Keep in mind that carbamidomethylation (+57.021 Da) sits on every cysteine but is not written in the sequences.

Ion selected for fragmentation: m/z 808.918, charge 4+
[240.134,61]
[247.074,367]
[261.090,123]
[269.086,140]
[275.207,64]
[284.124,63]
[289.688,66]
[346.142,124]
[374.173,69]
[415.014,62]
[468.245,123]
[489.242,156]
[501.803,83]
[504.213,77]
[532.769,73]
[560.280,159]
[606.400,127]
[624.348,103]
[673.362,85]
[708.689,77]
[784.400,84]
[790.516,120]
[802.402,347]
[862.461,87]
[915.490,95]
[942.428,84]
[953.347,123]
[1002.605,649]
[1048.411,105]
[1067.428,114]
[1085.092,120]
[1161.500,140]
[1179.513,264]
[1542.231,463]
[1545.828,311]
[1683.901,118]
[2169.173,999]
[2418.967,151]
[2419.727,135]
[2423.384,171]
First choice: MDVASIMTNTPLYIHPEMSVPDALAFLKK
Assignment confidence: 0.90
Calculated mass: 3231.6382 Da; Matched intensity: 50%; Bond coverage: 9 of 28; Source protein: CBS domain protein (FUT82_10770, A0A0B7H1T4); Protein positions: 1-29; Observed mass: 3231.643 Da; Order taken from the database: M1-D2, A4-S5, I6-T10, P11-H15, P16-V20, P21-D22, A23-L24, A25-L27
Fragment annotation: b2 = 247.074, internal EM = 261.090, y2 = 275.207, internal PDA = 284.124, b3 = 346.142, internal PDALA = 468.245, y9^2 = 501.803, b5 = 504.213, y5 = 606.400, internal PLYIH = 624.348, y7 = 790.516, y9 = 1002.605, y19^2 = 1085.092, y14 = 1545.828, y19 = 2169.173

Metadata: Sample details: organism: Treponema phagedenis; material: cell pellet. enzyme=trypsin. For these measurements the instrument was Q Exactive.